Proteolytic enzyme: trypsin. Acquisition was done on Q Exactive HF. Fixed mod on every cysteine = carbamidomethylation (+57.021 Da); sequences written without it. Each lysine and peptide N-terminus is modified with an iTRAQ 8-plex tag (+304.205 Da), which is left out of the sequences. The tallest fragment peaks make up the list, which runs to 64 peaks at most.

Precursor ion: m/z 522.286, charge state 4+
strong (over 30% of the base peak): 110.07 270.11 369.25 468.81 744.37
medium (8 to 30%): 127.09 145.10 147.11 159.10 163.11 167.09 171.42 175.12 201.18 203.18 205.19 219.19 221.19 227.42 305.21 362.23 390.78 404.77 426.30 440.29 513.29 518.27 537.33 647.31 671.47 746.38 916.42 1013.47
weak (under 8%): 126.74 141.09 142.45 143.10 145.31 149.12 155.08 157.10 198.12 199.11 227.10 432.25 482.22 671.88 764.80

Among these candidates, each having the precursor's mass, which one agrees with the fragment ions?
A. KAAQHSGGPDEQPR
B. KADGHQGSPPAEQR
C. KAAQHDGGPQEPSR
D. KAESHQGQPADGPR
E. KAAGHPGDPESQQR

Result: E, KAAGHPGDPESQQR.

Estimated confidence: 99%
Peak annotations:
  175.12 y1 +R
  518.27 y4 +SQQ
  647.31 y5 +E
  744.37 y6 +P
  916.42 y8 +GD
  1013.47 y9 +P
  404.77 b2++ +KA
  440.29 b3++ +A
  468.81 b4++ +G
  537.33 b5++ +H
  671.88 b8++ +PGD
  127.09 int(PG-CO)
  155.08 int(PG)
  199.11 int(PE-CO)
  227.10 int(PE)
  270.11 int(PGD)
  110.07 imm. H
  305.21 intact tag